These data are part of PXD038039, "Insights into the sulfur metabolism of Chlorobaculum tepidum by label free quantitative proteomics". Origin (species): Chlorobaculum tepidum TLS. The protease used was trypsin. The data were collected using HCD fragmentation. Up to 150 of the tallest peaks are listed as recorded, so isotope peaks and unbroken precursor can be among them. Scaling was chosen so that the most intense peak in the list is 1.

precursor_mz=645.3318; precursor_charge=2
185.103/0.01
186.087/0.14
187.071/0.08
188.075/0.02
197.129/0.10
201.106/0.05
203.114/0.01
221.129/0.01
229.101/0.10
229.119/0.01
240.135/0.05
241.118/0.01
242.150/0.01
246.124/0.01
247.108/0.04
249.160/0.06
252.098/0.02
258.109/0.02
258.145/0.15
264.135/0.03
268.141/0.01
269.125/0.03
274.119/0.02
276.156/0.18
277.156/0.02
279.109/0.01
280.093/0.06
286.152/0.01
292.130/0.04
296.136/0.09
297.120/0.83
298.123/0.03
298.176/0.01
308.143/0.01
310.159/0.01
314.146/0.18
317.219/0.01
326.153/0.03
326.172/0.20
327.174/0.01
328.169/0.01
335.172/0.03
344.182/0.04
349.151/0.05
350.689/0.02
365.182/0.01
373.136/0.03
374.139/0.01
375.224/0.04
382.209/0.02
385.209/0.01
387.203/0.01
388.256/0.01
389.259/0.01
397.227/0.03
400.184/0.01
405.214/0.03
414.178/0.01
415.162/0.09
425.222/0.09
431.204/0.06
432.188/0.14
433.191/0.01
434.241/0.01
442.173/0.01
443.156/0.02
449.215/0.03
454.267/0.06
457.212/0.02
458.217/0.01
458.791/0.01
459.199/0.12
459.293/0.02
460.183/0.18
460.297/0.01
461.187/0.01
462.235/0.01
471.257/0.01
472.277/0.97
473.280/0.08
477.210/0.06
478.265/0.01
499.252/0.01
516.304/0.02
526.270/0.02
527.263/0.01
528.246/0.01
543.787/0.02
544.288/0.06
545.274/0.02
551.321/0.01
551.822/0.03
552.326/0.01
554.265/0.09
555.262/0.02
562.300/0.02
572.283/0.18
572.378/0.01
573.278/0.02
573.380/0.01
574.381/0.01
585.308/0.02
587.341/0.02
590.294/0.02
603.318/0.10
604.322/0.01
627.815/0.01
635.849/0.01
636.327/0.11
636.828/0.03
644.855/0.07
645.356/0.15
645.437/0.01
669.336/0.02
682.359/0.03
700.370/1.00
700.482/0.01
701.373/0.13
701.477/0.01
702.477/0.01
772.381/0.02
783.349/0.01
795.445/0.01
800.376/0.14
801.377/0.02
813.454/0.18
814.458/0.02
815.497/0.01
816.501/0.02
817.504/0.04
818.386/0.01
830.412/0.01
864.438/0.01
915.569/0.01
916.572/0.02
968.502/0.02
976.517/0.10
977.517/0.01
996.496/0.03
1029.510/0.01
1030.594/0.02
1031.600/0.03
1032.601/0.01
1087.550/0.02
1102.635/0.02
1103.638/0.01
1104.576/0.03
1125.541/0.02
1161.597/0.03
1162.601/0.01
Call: QGQYIPMPVEK
Assignment confidence: 99%
Chemical formula: C58H92N14O17S
Mass error: +0.4 ppm
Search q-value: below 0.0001
Protein's organism: Chlorobaculum tepidum
Precursor neutral mass: 1288.649 Da
Residues whose order the peaks leave open: E10-K11
Fragment annotation: 186.087: b2, 197.129: int. PV, 201.106: int. PM-CO, 229.101: int. PM, 229.119: int. VE, 249.160: int. YI-CO, 258.145: y2-H2O, 264.135: int. QY-CO, 276.156: y2, 277.156: int. YI, 286.152: a3, 292.130: int. QY, 296.136: b3-H2O, 297.120: b3-NH3, 298.123: b3-NH3 M+1, 314.146: b3, 326.153: int. PMP, 326.172: int. PVE, 327.174: int. PVE M+1, 328.169: int. MPV, 349.151: int. GQY, 350.689: y6²⁺, 375.224: y3, 405.214: int. QYI, 425.222: int. PMPV, 449.215: a4, 454.267: y4-H2O, 457.212: int. MPVE, 458.217: int. MPVE M+1, 459.199: b4-H2O, 460.183: b4-NH3, 461.187: b4-NH3 M+1, 462.235: int. GQYI, 472.277: y4, 473.280: y4 M+1, 477.210: b4, 543.787: y9-H2O²⁺, 554.265: int. PMPVE, 562.300: a5, 572.283: b5-H2O, 585.308: y5-H2O, 590.294: b5, 603.318: y5, 604.322: y5 M+1, 636.327: p-H2O²⁺, 636.828: p-H2O²⁺ M+1, 669.336: b6-H2O, 682.359: y6-H2O, 700.370: y6, 701.373: y6 M+1, 795.445: y7-H2O, 800.376: b7-H2O, 801.377: b7-H2O M+1, 813.454: y7, 814.458: y7 M+1, 818.386: b7, 976.517: y8, 977.517: y8 M+1, 996.496: b9-H2O, 1087.550: y9-NH3, 1104.576: y9, 1125.541: b10-H2O, 1161.597: y10, 1162.601: y10 M+1
Probable second peptide in the scan: DAADVDKLAAGLK, charge 2, m/z 643.85; its peaks: 187.071: b2, 258.109: b3, 317.219: y3, 373.136: b4, 388.256: y4, 459.293: y5, 572.378: y6, 815.497: y8